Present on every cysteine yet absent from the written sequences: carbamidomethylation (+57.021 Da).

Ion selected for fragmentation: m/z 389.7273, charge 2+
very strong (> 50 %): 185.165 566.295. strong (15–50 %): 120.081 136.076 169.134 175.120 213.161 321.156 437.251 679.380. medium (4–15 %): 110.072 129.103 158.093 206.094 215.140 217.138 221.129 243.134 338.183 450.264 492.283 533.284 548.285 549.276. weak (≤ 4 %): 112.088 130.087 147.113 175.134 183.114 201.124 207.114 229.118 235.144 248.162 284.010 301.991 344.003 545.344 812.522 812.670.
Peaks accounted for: 175.120 = y1 +R, 338.183 = y2 +Y, 437.251 = y3 +V, 566.295 = y4 +E, 679.380 = y5 +L, 213.161 = b2 +VL, 158.093 = y1-17, 321.156 = y2-17, 548.285 = y4-18, 185.165 = a2, 201.124 = internal EV-28, 215.140 = internal LE-28, 229.118 = internal EV, 243.134 = internal LE, 112.088 = immonium R-17, 136.076 = immonium Y
Best candidate: VLEVYR
Assignment confidence: secure, 99%
Calculated mass: 777.4385 Da | Intensity explained: 73% | Bonds covered: 5 of 5

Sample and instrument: The biological material was derived from Homo sapiens. For digestion, trypsin was used. Fragmentation | HCD.